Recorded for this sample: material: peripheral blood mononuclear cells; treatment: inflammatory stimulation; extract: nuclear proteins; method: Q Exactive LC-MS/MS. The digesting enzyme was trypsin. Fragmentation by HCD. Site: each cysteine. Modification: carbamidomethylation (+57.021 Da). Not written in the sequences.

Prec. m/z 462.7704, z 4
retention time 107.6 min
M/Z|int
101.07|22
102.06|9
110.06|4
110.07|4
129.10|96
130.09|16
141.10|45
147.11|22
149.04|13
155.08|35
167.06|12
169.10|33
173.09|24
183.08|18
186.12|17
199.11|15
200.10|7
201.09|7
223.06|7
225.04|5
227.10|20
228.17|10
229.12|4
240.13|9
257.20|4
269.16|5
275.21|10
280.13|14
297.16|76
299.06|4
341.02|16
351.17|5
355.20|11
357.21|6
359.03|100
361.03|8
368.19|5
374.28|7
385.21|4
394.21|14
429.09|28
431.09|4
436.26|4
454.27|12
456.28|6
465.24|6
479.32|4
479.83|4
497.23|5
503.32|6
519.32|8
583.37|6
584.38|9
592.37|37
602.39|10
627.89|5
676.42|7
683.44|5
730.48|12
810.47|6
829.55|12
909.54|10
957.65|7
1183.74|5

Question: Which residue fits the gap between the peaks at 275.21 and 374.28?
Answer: Delta = 99.07; match: valine (V) (residue mass 99.07).

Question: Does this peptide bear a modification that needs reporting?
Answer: No, none to report.

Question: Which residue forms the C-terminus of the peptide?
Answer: Lysine (K)

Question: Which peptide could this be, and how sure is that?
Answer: EAPAQPAPEKVKVEVKK
Estimated probability: 99%

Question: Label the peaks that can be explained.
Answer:
ion	m/z
y1	147.11
y2	275.21
y3	374.28
y4	503.32
y5	602.39
y6	730.48
y7	829.55
y8	957.65
y8++	479.32
y10	1183.74
y10++	592.37
y11++	627.89
y12++	676.42
b2	201.09
b5	497.23
y1-H2O	129.10
y1-NH3	130.09
y2-H2O	257.20
y5-H2O	584.38
y10-H2O++	583.37
b2-H2O	183.08
b3-H2O	280.13
b4-H2O	351.17
a1	102.06
a2	173.09
internal-APA	240.13
internal-PAQ	297.16
internal-PEK	355.20
internal-EKV	357.21
internal-APAQ	368.19
internal-PAQP	394.21
internal-PEKV	454.27
internal-VKVE	456.28
internal-PAQPA	465.24
immonium Q	101.07
y8++ isotope	479.83

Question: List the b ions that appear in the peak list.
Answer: b2 and b5.

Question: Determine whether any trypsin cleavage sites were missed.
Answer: The peptide has 3, after K10, K12 and K16.